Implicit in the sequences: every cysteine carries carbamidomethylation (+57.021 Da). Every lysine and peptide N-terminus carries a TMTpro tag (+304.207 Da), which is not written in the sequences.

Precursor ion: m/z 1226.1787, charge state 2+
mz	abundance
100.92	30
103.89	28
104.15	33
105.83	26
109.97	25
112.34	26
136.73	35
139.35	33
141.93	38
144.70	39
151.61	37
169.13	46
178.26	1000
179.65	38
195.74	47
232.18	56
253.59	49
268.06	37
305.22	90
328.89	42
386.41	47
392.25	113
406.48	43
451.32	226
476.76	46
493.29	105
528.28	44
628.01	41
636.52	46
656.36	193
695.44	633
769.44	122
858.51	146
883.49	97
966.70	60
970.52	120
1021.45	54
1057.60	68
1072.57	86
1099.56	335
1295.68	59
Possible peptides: {"STYLNSEPVVAQYPFK": "99%"}
Formula: C102[13C]14H177N21[15N]4O32
Mass error: +3.5 ppm
Intensity explained: 52%
Bond coverage: 12 of 15
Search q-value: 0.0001
Protein's organism: Mus musculus
Residues whose order the peaks leave open: P8-V9, A11-Q12, P14-F15
Identified fragments: 305.22 = intact tag | 392.25 = b_1 | 451.32 = y_1 | 493.29 = b_2 | 656.36 = b_3 | 695.44 = y_3 | 769.44 = b_4 | 858.51 = y_4 | 883.49 = b_5 | 970.52 = b_6 | 1057.60 = y_6 | 1099.56 = b_7 | 1295.68 = b_9

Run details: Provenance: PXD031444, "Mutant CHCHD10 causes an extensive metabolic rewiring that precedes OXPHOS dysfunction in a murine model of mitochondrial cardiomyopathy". Source organism: Mus musculus. Sample conditions: material: heart. enzyme=trypsin. Spectra were recorded on Orbitrap Fusion Lumos using HCD fragmentation.